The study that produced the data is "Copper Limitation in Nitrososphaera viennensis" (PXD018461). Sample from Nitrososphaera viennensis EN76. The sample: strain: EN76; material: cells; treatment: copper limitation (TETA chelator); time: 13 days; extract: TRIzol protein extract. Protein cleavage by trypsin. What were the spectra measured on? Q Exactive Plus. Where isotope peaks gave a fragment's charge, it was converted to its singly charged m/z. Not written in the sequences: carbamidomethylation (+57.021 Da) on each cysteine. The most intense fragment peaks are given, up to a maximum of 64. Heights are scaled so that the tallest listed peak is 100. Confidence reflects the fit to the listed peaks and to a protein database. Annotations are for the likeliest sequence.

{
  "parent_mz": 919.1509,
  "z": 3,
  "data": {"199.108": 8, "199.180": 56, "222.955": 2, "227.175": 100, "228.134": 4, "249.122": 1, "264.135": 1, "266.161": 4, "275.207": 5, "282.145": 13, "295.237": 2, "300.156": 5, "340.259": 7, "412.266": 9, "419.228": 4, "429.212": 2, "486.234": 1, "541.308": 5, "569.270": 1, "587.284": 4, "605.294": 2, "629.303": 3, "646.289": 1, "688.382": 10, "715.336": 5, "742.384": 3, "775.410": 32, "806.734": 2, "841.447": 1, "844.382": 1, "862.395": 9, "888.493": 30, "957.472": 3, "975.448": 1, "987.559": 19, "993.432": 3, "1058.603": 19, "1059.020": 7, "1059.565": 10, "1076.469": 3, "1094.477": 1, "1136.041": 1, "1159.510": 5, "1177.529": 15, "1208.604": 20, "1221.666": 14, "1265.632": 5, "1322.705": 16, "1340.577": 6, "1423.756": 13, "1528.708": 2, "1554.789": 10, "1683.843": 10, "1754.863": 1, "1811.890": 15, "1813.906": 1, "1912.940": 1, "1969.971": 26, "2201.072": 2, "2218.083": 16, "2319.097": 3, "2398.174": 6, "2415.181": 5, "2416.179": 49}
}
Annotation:
ion	m/z
int(PT)	199.108
a2	199.180
b2	227.175
int(TF)	249.122
int(HK)	266.161
y2	275.207
int(PTT-H2O)	282.145
int(PTT)	300.156
b3	340.259
y3	412.266
y4	541.308
int(PTTFGT)	605.294
y5	688.382
y6	775.410
y7	888.493
y8	987.559
y9	1058.603
y19++	1059.020
y22++	1208.604
y10	1221.666
y11	1322.705
y12	1423.756
y13	1554.789
y14	1683.843
y15	1754.863
y16	1811.890
y17	1912.940
y18	1969.971
y20-NH3	2201.072
y20	2218.083
y22-H2O	2398.174
y22	2416.179
Sequence: ILIPTTFGTGAEMTTYAVISFEHKK, probability 0.99
Chemical formula: C127H199N29O37S; Theoretical neutral mass: 2754.4302 Da; Precursor mass error: +0.2 ppm; Backbone bonds with an ion: 21 of 24; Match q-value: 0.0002; From protein: Putative iron-containing alcohol dehydrogenase (NVIE_027580, A0A060HPH1); Neutral mass: 2754.431 Da; Stretches of unproven order: P4-T5